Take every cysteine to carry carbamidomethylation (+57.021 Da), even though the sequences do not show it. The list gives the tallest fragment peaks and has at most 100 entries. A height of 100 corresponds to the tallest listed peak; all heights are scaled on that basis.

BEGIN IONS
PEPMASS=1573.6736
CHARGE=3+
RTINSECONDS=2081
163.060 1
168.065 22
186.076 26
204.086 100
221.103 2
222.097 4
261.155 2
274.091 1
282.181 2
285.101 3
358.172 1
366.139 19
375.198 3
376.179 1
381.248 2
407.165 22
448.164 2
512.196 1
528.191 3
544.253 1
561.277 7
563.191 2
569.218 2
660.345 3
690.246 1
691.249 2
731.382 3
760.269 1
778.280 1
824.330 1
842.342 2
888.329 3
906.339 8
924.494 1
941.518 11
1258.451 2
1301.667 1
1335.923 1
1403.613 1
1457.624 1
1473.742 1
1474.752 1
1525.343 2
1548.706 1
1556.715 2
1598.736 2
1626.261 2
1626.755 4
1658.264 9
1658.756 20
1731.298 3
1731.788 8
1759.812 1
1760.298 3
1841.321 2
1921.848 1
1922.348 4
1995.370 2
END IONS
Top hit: none found
Precursor neutral mass: 4717.999 Da

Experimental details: Cleavage enzyme: trypsin. These are HCD spectra.